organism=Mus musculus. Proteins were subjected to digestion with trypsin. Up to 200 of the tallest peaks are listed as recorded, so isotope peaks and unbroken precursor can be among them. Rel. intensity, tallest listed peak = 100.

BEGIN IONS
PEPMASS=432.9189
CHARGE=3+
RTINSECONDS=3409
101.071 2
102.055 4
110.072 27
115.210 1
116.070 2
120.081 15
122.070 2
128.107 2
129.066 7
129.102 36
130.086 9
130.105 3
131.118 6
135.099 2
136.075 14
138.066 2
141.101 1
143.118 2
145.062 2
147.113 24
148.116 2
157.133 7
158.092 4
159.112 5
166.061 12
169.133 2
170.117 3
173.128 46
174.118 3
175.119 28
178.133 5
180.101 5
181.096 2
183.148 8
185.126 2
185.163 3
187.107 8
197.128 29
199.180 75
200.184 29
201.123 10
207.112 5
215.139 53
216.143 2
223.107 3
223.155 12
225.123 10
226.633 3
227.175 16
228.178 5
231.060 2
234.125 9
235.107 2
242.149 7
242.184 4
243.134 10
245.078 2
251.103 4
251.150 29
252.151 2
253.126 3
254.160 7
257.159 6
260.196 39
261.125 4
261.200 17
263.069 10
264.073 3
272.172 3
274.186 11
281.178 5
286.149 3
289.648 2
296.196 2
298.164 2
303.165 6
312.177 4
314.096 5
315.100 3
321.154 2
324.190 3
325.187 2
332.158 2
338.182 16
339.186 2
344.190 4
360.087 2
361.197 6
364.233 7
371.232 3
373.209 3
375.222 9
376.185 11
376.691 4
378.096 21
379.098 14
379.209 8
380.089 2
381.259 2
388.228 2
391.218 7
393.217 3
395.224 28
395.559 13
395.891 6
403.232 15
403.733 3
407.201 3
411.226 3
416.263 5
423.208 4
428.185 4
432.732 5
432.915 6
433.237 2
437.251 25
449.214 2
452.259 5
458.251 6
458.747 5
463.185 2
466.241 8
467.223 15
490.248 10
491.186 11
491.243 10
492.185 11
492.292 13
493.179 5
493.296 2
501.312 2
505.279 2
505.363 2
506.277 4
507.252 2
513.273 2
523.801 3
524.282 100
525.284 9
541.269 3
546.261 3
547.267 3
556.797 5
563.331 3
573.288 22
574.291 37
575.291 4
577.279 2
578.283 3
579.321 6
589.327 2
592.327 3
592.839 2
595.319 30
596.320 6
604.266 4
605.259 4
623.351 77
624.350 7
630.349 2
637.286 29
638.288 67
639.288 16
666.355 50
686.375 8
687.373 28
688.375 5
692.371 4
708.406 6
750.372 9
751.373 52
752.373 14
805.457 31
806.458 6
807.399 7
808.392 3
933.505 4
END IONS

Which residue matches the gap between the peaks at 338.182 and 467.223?
For a gap of 129.041, the match is glutamate (E), with residue mass 129.043.

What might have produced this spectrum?
LHLQPIKEYR [high, 99%]

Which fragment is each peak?
101.071 -> Q immonium | 102.055 -> E immonium | 110.072 -> H immonium | 136.075 -> Y immonium | 158.092 -> y1-NH3 | 175.119 -> y1 | 223.155 -> a2 | 251.150 -> b2 | 252.151 -> b2 M+1 | 289.648 -> y4-NH3^2+ | 298.164 -> y4^2+ | 321.154 -> y2-NH3 | 338.182 -> y2 | 339.186 -> y2 M+1 | 364.233 -> b3 | 395.224 -> y9^3+ | 395.559 -> y9^3+ M+1 | 395.891 -> y9^3+ M+2 | 403.232 -> y6^2+ | 403.733 -> y6^2+ M+1 | 432.915 -> precursor^3+ | 449.214 -> y3-H2O | 458.251 -> y7-H2O^2+ | 467.223 -> y3 | 492.292 -> b4 | 493.296 -> b4 M+1 | 523.801 -> y8^2+ | 592.327 -> y9^2+ | 595.319 -> y4 | 596.320 -> y4 M+1 | 708.406 -> y5 | 805.457 -> y6 | 806.458 -> y6 M+1 | 933.505 -> y7
Probable second peptide in the scan: RPHVDEFLQR, 3+, precursor 432.90. Ions: 254.160 -> b2 | 391.218 -> b3 | 416.263 -> y3 | 563.331 -> y4 | 692.371 -> y5 | 807.399 -> y6